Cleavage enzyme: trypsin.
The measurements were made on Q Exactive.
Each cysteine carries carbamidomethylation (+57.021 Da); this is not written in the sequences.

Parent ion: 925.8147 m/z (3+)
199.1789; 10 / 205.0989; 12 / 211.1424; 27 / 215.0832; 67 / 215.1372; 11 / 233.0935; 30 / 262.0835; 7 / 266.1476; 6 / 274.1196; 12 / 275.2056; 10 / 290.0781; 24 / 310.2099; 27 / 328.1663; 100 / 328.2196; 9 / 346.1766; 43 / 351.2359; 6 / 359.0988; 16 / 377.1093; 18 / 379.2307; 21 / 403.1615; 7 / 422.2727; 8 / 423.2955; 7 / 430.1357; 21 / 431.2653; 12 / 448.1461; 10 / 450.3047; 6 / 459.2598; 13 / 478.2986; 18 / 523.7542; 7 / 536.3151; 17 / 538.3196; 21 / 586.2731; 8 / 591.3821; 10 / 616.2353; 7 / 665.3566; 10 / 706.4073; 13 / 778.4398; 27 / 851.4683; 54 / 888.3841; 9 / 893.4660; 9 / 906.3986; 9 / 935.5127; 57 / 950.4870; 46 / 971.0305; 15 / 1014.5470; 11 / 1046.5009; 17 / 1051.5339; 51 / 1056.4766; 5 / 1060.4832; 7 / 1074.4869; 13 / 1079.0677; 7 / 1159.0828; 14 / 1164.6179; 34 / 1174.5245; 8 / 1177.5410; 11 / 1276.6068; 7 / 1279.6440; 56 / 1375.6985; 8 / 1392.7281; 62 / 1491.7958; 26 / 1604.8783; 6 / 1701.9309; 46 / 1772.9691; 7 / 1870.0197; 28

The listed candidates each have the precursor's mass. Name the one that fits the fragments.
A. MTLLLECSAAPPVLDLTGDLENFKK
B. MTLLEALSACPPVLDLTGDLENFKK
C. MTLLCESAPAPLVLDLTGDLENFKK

C - MTLLCESAPAPLVLDLTGDLENFKK. Number of matched b and y ions: 16 for A, 16 for B and 27 for C.

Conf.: confident, 99%
Peak identities:
m/z 275.2056: y_2
m/z 422.2727: y_3
m/z 536.3151: y_4
m/z 665.3566: y_5
m/z 778.4398: y_6
m/z 893.4660: y_7
m/z 950.4870: y_8
m/z 1051.5339: y_9
m/z 1164.6179: y_10
m/z 1279.6440: y_11
m/z 1392.7281: y_12
m/z 1491.7958: y_13
m/z 1604.8783: y_14
m/z 1701.9309: y_15
m/z 851.4683: y_15²⁺
m/z 1772.9691: y_16
m/z 1870.0197: y_17
m/z 935.5127: y_17²⁺
m/z 971.0305: y_18²⁺
m/z 1014.5470: y_19²⁺
m/z 1079.0677: y_20²⁺
m/z 1159.0828: y_21²⁺
m/z 233.0935: b_2
m/z 346.1766: b_3
m/z 459.2598: b_4
m/z 906.3986: b_8
m/z 1074.4869: b_10
m/z 1375.6985: y_12-NH3
m/z 215.0832: b_2-H2O
m/z 328.1663: b_3-H2O
m/z 888.3841: b_8-H2O
m/z 1056.4766: b_10-H2O
m/z 205.0989: a_2
m/z 431.2653: a_4
m/z 211.1424: int(PL)
m/z 215.1372: int(TL)
m/z 262.0835: int(CE-CO)
m/z 266.1476: int(PAP)
m/z 274.1196: int(LC)
m/z 290.0781: int(CE)
m/z 310.2099: int(PLV)
m/z 328.2196: int(TLL)
m/z 359.0988: int(CES-H2O)
m/z 377.1093: int(CES)
m/z 379.2307: int(PAPL)
m/z 403.1615: int(LCE)
m/z 423.2955: int(PLVL)
m/z 448.1461: int(CESA)
m/z 478.2986: int(PAPLV)
m/z 538.3196: int(PLVLD)
m/z 591.3821: int(PAPLVL)